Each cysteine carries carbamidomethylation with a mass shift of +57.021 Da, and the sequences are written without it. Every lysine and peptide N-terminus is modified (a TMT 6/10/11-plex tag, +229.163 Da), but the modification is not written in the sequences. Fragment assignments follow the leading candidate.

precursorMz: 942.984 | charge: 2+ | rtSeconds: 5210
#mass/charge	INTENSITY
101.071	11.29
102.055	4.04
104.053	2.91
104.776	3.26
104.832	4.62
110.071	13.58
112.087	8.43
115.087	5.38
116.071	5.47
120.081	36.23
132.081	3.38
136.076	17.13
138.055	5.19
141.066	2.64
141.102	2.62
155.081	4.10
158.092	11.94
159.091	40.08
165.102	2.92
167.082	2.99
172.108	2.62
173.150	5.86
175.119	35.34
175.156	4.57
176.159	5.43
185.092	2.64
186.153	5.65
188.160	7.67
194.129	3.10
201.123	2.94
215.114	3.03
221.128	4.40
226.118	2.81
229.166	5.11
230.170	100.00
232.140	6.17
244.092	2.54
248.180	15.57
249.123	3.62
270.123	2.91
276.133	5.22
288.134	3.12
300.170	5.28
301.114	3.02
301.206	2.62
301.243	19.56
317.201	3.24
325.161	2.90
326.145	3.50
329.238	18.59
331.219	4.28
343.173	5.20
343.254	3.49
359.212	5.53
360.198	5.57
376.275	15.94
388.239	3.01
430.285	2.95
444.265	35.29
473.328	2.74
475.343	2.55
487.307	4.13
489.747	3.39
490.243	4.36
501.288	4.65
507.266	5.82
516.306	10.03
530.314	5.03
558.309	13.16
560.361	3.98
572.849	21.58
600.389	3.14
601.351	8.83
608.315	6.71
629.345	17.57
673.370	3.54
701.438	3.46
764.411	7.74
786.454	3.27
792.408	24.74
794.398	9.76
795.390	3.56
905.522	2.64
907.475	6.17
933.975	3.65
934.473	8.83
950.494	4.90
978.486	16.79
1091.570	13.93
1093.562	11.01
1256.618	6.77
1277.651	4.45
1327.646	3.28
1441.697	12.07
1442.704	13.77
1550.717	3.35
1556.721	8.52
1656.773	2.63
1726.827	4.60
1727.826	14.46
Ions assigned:
- y1 +R, 175.119
- y2 +G, 232.140
- y3 +Q, 360.198
- y4 +F, 507.266
- y5 +T, 608.315
- y6 +W, 794.398
- y7 +L, 907.475
- y8 +W, 1093.562
- y9 +Y, 1256.618
- y10 +A, 1327.646
- y11 +N, 1441.697
- y12 +D, 1556.721
- b1 +V, 329.238
- b2 +D, 444.265
- b3 +N, 558.309
- b4 +A, 629.345
- b5 +Y, 792.408
- b6 +W, 978.486
- b7 +L, 1091.570
- b8 +W, 1277.651
- y1-17, 158.092
- y2-17, 215.114
- y3-17, 343.173
- y4-17, 490.243
- a1, 301.243
- a3, 530.314
- a4, 601.351
- a5, 764.411
- a6, 950.494
- precursor-18^2, 933.975
- precursor-17^2, 934.473
- internal TF-28, 221.128
- internal TF, 249.123
- internal WT-18, 270.123
- internal FQ, 276.133
- internal WT, 288.134
- internal WL, 300.170
- internal DNA, 301.114
- immonium Q, 101.071
- immonium R-17, 112.087
- immonium F, 120.081
- immonium Y, 136.076
- immonium W, 159.091
- cleaved tag, 230.170
- y11+i, 1442.704
First choice: VDNAYWLWTFQGR [very high, 99%]
Calculated monoisotopic mass: 1883.9522 Da; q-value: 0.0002; From protein: Eukaryotic translation initiation factor 3 subunit B (EIF3B, A0A669B7V5); Location: 544-556; Stretches of unproven order: none

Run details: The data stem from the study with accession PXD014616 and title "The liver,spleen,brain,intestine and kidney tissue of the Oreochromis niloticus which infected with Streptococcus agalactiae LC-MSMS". Sampled organism(s): Oreochromis niloticus niloticus. Conditions of this sample: fraction: 10. Protein digestion was performed with trypsin. Setup: Q Exactive, HCD.